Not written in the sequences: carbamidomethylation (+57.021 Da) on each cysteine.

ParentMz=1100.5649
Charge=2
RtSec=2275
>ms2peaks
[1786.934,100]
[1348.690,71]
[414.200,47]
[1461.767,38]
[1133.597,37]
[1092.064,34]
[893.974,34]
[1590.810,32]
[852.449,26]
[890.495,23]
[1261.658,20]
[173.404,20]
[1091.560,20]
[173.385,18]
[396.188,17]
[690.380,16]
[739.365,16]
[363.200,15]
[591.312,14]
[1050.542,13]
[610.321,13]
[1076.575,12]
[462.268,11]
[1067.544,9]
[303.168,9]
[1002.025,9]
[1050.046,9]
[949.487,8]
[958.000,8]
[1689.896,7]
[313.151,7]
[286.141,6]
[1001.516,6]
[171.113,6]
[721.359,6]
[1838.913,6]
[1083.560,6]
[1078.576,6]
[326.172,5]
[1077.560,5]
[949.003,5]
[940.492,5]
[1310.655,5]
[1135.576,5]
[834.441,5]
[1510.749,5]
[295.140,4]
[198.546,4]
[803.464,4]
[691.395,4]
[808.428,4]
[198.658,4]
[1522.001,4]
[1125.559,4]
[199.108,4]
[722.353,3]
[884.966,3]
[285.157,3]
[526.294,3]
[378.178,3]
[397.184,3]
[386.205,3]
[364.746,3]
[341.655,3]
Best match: TPSQPVQ(deam)ISQGWSIVEVTSR 99%
Modified residues: deamidation on Q7
Formula: C96H154N26O33
Mass error: -0.9 ppm
Matched intensity: 85%
Cleavages seen: 17 of 19
Species: Ferrimicrobium acidiphilum
Precursor neutral mass: 2199.115 Da
Order not shown by the fragments: T18-R20
Peak annotations: 171.113 (a2), 199.108 (b2), 286.141 (b3), 295.140 (int(PSQ-H2O)), 313.151 (int(PSQ)), 326.172 (int(PVQ(deam))), 363.200 (y3), 386.205 (a4), 396.188 (b4-H2O), 414.200 (b4), 462.268 (y4), 591.312 (y5), 610.321 (b6), 690.380 (y6), 721.359 (b7-H2O), 739.365 (b7), 803.464 (y7), 834.441 (b8-H2O), 852.449 (b8), 884.966 (y16-H2O²⁺), 890.495 (y8), 893.974 (y16²⁺), 949.003 (y17-H2O²⁺), 949.487 (y17-NH3²⁺), 958.000 (y17²⁺), 1001.516 (y18²⁺), 1002.025 (y18²⁺ M+1), 1050.046 (y19²⁺), 1050.542 (y19²⁺ M+1), 1067.544 (b10), 1076.575 (y9), 1091.560 (precursor-H2O²⁺), 1092.064 (precursor-NH3²⁺), 1133.597 (y10), 1261.658 (y11), 1310.655 (b12), 1348.690 (y12), 1461.767 (y13), 1510.749 (b14), 1590.810 (y14), 1689.896 (y15), 1786.934 (y16)

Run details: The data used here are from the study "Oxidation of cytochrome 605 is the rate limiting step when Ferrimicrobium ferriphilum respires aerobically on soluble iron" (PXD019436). Organism of origin: Ferrimicrobium acidiphilum DSM 19497. Experimental condition: run type: fraction series; strain: DSM 19497; material: cells; fraction: basic reverse phase fraction 11. Proteins were subjected to digestion with trypsin. Instrument: Orbitrap Fusion (fragmentation by HCD).